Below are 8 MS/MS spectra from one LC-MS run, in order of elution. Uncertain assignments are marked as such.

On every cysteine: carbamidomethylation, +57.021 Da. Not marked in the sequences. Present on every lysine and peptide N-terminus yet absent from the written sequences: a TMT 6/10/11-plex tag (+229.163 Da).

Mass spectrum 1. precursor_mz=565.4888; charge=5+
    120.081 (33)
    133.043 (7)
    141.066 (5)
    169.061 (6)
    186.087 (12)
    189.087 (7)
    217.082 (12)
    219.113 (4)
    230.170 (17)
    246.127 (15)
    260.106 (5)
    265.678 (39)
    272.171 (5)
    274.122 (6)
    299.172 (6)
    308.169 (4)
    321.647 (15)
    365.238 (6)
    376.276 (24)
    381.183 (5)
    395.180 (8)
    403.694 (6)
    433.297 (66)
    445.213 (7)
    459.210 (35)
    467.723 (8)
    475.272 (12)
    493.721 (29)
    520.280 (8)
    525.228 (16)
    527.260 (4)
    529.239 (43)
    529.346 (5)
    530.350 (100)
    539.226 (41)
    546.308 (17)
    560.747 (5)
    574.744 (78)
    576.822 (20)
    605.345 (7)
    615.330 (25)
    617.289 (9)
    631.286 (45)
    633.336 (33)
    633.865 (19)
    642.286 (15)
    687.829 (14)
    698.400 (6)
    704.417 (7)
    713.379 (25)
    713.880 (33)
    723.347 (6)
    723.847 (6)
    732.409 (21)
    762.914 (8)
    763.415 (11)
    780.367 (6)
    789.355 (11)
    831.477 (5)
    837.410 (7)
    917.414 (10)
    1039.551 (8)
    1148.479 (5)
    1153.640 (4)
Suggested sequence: CHDFQCALLANLFASEGQPGK selected as M+2 [0.90]
Modifications: only the fixed ones | Cleavages seen: 13 of 20 | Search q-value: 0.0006 | Protein: Ester hydrolase C11orf54 (C11orf54, Q9H0W9) | Taxon: Homo sapiens | Stretches of unproven order: C1-H2, L12-Q18
Explained peaks: 120.081 (imm F); 133.043 (imm C(cam)); 186.087 (internal-AN); 189.087 (internal-SE-CO); 217.082 (internal-SE); 219.113 (internal-FA); 230.170 (intact tag); 265.678 (y3++); 299.172 (internal-LAN); 321.647 (b3++); 376.276 (y1); 395.180 (b4++); 433.297 (y2); 459.210 (b5++); 527.260 (b2); 530.350 (y3); 539.226 (b6++); 574.744 (b7++); 631.286 (b8++); 642.286 (b3); 687.829 (b9++); 698.400 (y5-NH3); 723.347 (b10++); 723.847 (b10++ M+1); 780.367 (b11++); 789.355 (b4); 917.414 (b5); 1148.479 (b7)

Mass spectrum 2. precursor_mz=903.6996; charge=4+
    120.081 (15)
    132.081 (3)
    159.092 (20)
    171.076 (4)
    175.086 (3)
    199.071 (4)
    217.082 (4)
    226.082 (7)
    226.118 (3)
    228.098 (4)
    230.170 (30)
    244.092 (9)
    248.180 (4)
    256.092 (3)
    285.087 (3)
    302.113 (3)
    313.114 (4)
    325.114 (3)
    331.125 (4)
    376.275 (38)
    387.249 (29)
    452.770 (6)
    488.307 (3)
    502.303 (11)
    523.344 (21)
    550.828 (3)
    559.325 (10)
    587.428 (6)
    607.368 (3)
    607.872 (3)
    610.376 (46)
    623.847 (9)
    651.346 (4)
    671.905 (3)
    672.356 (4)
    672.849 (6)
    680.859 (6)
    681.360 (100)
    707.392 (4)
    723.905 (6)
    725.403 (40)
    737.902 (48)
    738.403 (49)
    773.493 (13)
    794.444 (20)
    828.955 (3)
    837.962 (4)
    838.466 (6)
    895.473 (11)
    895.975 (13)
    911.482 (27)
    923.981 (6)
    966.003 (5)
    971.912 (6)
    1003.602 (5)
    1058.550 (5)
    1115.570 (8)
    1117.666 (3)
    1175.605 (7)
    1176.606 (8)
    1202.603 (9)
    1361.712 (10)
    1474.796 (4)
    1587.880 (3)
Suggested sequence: KADMVNEDLLSDGTSENESGFWDSFK selected as M+3 [0.98]
Modifications: only the fixed ones | Cleavages seen: 20 of 25 | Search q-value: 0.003 | Protein: UDP-glucose:glycoprotein glucosyltransferase 1 (UGGT1, Q9NYU2) | Taxon: Homo sapiens | Stretches of unproven order: A2-D3, T14-E18
Explained peaks: 120.081 (imm F); 159.092 (imm W); 199.071 (internal-SE-H2O); 217.082 (internal-SE); 226.082 (internal-NE-H2O); 230.170 (intact tag); 244.092 (internal-NE); 302.113 (internal-WD); 313.114 (internal-SEN-H2O); 331.125 (internal-SEN); 376.275 (y1); 387.249 (b3++); 452.770 (b4++); 502.303 (b5++); 523.344 (y2); 559.325 (b6++); 587.428 (b1); 610.376 (y3); 623.847 (b7++); 672.356 (b8-H2O++); 672.849 (b8-NH3++); 681.360 (b8++); 707.392 (y4-H2O); 725.403 (y4); 737.902 (b9++); 738.403 (b9++ M+1); 773.493 (b3); 794.444 (b10++); 828.955 (b11-H2O++); 837.962 (b11++); 838.466 (b11++ M+1); 895.473 (b12++); 895.975 (b12++ M+1); 911.482 (y5); 923.981 (b13++); 966.003 (b14-NH3++); 1003.602 (b5); 1058.550 (y6); 1115.570 (y7); 1202.603 (y8); 1361.712 (b8); 1474.796 (b9); 1587.880 (b10)

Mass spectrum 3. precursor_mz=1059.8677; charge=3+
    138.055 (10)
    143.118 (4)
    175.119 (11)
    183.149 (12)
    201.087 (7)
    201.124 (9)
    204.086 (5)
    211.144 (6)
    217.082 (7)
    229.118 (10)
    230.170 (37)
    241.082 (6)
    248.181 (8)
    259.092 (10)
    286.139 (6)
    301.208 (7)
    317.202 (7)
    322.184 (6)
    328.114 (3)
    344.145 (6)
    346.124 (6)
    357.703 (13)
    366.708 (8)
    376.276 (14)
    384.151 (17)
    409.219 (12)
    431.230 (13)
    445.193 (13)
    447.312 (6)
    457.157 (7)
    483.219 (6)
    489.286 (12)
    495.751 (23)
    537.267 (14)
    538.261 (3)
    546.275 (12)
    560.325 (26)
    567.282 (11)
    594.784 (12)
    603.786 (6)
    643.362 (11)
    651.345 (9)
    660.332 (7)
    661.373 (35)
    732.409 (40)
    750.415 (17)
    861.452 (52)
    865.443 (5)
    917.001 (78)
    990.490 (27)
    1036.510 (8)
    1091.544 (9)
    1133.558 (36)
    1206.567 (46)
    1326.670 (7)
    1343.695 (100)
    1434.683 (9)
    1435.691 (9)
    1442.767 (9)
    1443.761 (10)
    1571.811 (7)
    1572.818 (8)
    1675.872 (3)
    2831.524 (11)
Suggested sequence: ASTATAEETDIDAVEVPLPGNDVLEFSR selected as M+2 [0.99]
Modifications: only the fixed ones | Cleavages seen: 21 of 27 | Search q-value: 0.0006 | Protein: Carboxyl-terminal PDZ ligand of neuronal nitric oxide synthase protein (NOS1AP, O75052) | Taxon: Homo sapiens | Stretches of unproven order: S2-T3, I11-D12, A13-V14, P17-L18, G20-N21, F26-S27
Explained peaks: 175.119 (y1); 183.149 (internal-PL-CO); 201.087 (internal-AE); 201.124 (internal-DI-CO); 211.144 (internal-PL); 217.082 (internal-TD); 229.118 (internal-DI); 230.170 (intact tag); 241.082 (internal-EE-H2O); 259.092 (internal-EE); 286.139 (internal-DAV); 301.208 (b1); 328.114 (internal-ETD-H2O); 344.145 (internal-DID); 346.124 (internal-ETD); 366.708 (y6-H2O++); 384.151 (internal-PGND); 409.219 (y3); 445.193 (internal-TDID); 483.219 (internal-PGNDV); 489.286 (b3); 538.261 (y4); 560.325 (b4); 567.282 (y10++); 643.362 (b5-H2O); 651.345 (y5); 661.373 (b5); 732.409 (b6); 750.415 (y6); 861.452 (b7); 865.443 (y7); 990.490 (b8); 1036.510 (y9); 1091.544 (b9); 1133.558 (y10); 1206.567 (b10); 1326.670 (y12-NH3); 1343.695 (y12); 1434.683 (b12); 1435.691 (b12 M+1); 1442.767 (y13); 1443.761 (y13 M+1); 1571.811 (y14); 1572.818 (y14 M+1)

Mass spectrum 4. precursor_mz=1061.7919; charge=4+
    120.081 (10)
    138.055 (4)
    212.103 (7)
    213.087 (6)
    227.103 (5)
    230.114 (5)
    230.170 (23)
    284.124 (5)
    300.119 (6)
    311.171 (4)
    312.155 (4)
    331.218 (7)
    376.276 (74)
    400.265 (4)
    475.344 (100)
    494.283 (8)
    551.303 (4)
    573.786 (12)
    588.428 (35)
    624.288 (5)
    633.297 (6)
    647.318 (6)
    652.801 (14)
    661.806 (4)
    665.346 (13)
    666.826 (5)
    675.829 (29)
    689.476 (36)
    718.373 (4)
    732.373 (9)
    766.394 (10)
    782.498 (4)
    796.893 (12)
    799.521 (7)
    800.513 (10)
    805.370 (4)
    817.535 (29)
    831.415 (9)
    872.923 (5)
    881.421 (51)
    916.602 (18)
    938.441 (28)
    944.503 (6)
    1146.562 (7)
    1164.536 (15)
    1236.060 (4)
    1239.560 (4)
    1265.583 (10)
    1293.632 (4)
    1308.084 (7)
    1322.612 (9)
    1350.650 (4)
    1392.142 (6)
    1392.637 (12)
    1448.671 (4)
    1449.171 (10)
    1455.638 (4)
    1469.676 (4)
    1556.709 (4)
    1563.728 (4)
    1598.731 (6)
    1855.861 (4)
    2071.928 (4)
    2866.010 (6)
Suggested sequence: TYGNTDGPETGFSAIDTDERNSGPALTESLVQTLVK selected as M+2 [0.99]
Modifications: only the fixed ones | Cleavages seen: 25 of 35 | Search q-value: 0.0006 | Protein: Cyclin-dependent kinase 12 (CDK12, Q9NYV4) | Taxon: Homo sapiens | Stretches of unproven order: P8-E9, A14-D16, T17-D18, E19-N21, S22-G23, P24-A25, T27-E28, S29-L30
Explained peaks: 120.081 (imm F); 212.103 (internal-QT-H2O); 227.103 (internal-PE); 230.114 (internal-QT); 230.170 (intact tag); 284.124 (internal-GPE); 331.218 (b1); 376.276 (y1); 400.265 (y5-H2O++); 475.344 (y2); 494.283 (b2); 551.303 (b3); 588.428 (y3); 665.346 (b4); 689.476 (y4); 766.394 (b5); 799.521 (y5-H2O); 800.513 (y5-NH3); 817.535 (y5); 881.421 (b6); 916.602 (y6); 938.441 (b7); 1164.536 (b9); 1236.060 (b21++); 1265.583 (b10); 1308.084 (b23++); 1322.612 (b11); 1392.142 (b25++); 1392.637 (b25++ M+1); 1448.671 (b26++); 1449.171 (b26++ M+1); 1469.676 (b12); 1556.709 (b13); 1563.728 (b28++); 1598.731 (b29-NH3++); 1855.861 (b16); 2071.928 (b18)

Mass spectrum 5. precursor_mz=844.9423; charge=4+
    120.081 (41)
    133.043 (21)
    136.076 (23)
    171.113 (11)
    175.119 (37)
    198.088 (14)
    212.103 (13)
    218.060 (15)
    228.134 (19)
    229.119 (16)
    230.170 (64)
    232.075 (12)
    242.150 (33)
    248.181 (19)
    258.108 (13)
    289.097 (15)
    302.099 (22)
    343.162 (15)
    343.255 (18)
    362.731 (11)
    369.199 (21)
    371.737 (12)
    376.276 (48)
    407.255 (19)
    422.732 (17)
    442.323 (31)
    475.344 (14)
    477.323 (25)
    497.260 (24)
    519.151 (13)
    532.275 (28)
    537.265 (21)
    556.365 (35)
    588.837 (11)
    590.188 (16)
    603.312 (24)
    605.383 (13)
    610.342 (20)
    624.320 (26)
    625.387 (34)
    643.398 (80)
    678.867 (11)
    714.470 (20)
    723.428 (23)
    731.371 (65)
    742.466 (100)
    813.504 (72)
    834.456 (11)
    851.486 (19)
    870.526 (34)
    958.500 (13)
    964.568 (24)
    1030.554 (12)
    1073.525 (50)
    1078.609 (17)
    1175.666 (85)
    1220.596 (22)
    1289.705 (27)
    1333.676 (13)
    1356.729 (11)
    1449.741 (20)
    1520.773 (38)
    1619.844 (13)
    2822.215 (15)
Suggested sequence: LVNSVAGCADDALAGLVACNPNLQLLQGHR selected as M+1 [0.99]
Modifications: only the fixed ones | Cleavages seen: 21 of 29 | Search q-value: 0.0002 | Protein: Triokinase/FMN cyclase (TKFC, Q3LXA3) | Taxon: Homo sapiens | Stretches of unproven order: A9-L16, G28-H29
Explained peaks: 133.043 (imm C(cam)); 171.113 (internal-VA); 175.119 (y1); 212.103 (internal-NP); 218.060 (internal-GC); 228.134 (internal-NL); 230.170 (intact tag); 232.075 (internal-CA); 242.150 (internal-LQ); 289.097 (internal-AGC); 302.099 (internal-ADD); 343.255 (b1); 369.199 (y3); 442.323 (b2); 497.260 (y4); 556.365 (b3); 610.342 (y5); 625.387 (b4-H2O); 643.398 (b4); 714.470 (a5); 723.428 (y6); 742.466 (b5); 813.504 (b6); 834.456 (y7-NH3); 851.486 (y7); 870.526 (b7); 964.568 (y8); 1030.554 (b8); 1078.609 (y9); 1175.666 (y10); 1289.705 (y11); 1449.741 (y12); 1520.773 (y13); 1619.844 (y14)

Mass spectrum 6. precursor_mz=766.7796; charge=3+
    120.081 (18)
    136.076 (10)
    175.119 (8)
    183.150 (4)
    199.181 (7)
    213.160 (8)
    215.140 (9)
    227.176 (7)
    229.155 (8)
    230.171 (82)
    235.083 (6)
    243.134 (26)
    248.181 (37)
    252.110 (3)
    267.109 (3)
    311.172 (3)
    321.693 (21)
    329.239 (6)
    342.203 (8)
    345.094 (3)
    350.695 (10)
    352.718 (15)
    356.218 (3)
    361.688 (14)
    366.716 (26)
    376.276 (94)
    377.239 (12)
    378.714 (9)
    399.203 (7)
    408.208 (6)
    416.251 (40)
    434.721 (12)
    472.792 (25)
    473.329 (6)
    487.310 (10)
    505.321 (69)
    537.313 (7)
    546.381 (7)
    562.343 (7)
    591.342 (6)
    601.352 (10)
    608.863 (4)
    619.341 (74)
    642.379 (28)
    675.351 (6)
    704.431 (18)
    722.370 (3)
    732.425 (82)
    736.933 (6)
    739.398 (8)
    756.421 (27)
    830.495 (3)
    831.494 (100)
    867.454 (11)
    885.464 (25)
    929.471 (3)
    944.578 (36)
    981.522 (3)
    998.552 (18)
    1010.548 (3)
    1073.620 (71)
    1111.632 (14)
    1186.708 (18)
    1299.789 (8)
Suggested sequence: FQNIVIEILIENHEK selected as M+1 [0.99]
Modifications: only the fixed ones | Cleavages seen: 13 of 14 | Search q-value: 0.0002 | Protein: Rho GTPase-activating protein 26 (ARHGAP26, Q9UNA1) | Taxon: Homo sapiens | Stretches of unproven order: Q2-N3
Explained peaks: 120.081 (imm F); 199.181 (internal-IL-CO); 213.160 (internal-IV); 215.140 (internal-IE-CO); 227.176 (internal-IL); 230.171 (intact tag); 243.134 (internal-IE); 252.110 (internal-NH); 267.109 (internal-HE); 321.693 (y3++); 342.203 (internal-VIE); 356.218 (internal-IEI); 376.276 (y1); 377.239 (b1); 378.714 (y4++); 434.721 (y5-NH3++); 487.310 (y2-H2O); 505.321 (y2); 591.342 (a3); 619.341 (b3); 642.379 (y3); 704.431 (a4); 732.425 (b4); 739.398 (y4-NH3); 756.421 (y4); 831.494 (b5); 867.454 (y5-H2O); 885.464 (y5); 944.578 (b6); 981.522 (y6-NH3); 998.552 (y6); 1073.620 (b7); 1111.632 (y7); 1186.708 (b8); 1299.789 (b9)

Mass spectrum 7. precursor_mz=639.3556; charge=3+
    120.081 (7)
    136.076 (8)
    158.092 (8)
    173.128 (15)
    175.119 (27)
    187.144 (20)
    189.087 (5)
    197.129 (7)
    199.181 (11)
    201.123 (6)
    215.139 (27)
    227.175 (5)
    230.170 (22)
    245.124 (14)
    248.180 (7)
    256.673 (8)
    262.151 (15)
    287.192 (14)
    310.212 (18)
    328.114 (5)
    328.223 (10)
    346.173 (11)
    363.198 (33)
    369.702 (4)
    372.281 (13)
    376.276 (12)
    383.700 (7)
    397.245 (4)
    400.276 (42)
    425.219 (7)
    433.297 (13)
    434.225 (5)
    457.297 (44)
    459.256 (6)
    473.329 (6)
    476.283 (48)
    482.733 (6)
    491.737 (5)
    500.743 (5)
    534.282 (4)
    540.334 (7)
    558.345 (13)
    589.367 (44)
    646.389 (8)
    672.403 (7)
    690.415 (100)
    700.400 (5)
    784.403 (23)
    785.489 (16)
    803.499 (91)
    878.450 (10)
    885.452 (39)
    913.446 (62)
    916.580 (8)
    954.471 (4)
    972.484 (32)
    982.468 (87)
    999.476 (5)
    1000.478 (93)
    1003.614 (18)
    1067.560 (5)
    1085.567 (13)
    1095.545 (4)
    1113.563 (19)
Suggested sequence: GLGTD(-h2o)EESILTLLTSR [0.55] or GLGTDE(-h2o)ESILTLLTSR [0.30]
Protein: Annexin A5 (ANXA5, P08758) | Taxon: Homo sapiens
Explained peaks, taking the likeliest candidate: 158.092 (y1-NH3); 173.128 (internal-SI-CO); 175.119 (y1); 187.144 (internal-LT-CO); 189.087 (internal-TS); 197.129 (internal-LT-H2O); 199.181 (internal-IL-CO); 201.123 (internal-SI); 215.139 (internal-LT); 227.175 (internal-IL); 230.170 (intact tag); 245.124 (y2-NH3); 262.151 (y2); 287.192 (b1); 310.212 (internal-ILT-H2O); 328.114 (internal-TD(-h2o)E); 328.223 (internal-ILT); 346.173 (y3-NH3); 363.198 (y3); 372.281 (a2); 400.276 (b2); 457.297 (b3); 459.256 (y4-NH3); 476.283 (y4); 540.334 (b4-H2O); 558.345 (b4); 589.367 (y5); 672.403 (y6-H2O); 690.415 (y6); 784.403 (b6); 785.489 (y7-H2O); 803.499 (y7); 885.452 (a7); 913.446 (b7); 916.580 (y8); 972.484 (a8); 982.468 (b8-H2O); 1000.478 (b8); 1003.614 (y9); 1085.567 (a9); 1095.545 (b9-H2O); 1113.563 (b9)

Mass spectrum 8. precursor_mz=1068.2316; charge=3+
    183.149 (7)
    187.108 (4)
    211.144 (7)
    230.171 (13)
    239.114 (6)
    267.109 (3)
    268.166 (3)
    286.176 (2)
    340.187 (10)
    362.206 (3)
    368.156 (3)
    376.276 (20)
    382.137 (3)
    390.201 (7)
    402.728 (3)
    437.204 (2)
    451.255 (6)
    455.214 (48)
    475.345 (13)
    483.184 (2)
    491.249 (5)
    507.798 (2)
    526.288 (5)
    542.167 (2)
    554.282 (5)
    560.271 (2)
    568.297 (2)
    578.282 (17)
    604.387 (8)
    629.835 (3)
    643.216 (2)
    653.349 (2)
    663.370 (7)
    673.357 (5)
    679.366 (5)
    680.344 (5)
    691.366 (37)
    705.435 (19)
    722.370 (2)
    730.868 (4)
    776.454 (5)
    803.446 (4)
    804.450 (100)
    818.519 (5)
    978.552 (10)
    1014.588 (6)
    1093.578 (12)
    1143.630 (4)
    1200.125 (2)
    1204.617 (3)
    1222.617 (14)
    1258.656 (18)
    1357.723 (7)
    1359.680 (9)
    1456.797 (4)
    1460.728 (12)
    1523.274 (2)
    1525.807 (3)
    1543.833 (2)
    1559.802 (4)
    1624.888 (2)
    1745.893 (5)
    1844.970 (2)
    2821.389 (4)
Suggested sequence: CTSLLPLEDVVSVVTHEDCITEVK selected as M+1 [0.99]
Modifications: only the fixed ones | Cleavages seen: 22 of 23 | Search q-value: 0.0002 | Protein: Inositol 1,4,5-trisphosphate-gated calcium channel ITPR3 (ITPR3, Q14573) | Taxon: Homo sapiens | Stretches of unproven order: P6-L7
Explained peaks: 183.149 (internal-LP-CO); 187.108 (internal-VS); 211.144 (internal-LP); 230.171 (intact tag); 239.114 (internal-TH); 267.109 (internal-HE); 268.166 (internal-VVS-H2O); 286.176 (internal-VVS); 340.187 (internal-PLE); 362.206 (a1); 368.156 (internal-THE); 376.276 (y1); 382.137 (internal-HED); 390.201 (b1); 455.214 (internal-PLED); 475.345 (y2); 483.184 (internal-THED); 491.249 (b2); 542.167 (internal-HEDC); 554.282 (internal-PLEDV); 560.271 (b3-H2O); 578.282 (b3); 604.387 (y3); 653.349 (internal-PLEDVV); 663.370 (a4); 673.357 (b4-H2O); 680.344 (y9++); 691.366 (b4); 705.435 (y4); 730.868 (y10++); 776.454 (a5); 804.450 (b5); 818.519 (y5); 978.552 (y6); 1014.588 (b7); 1093.578 (y7); 1143.630 (b8); 1204.617 (y8-H2O); 1222.617 (y8); 1258.656 (b9); 1357.723 (b10); 1359.680 (y9); 1456.797 (b11); 1460.728 (y10); 1525.807 (b12-H2O); 1543.833 (b12); 1559.802 (y11); 1624.888 (b13-H2O); 1745.893 (y13); 1844.970 (y14)

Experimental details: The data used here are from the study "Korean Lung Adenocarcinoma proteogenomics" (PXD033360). The sample under study is from Homo sapiens. Recorded for this sample: material: lung tissue; clinical group: never-smoker lung adenocarcinoma without EGFR or ALK alteration; extract: tryptic peptides, high-pH reversed-phase fraction, global proteome; fraction: 12. The protein sample was treated with trypsin for digestion. MS instrument: Q Exactive | fragmentation: HCD.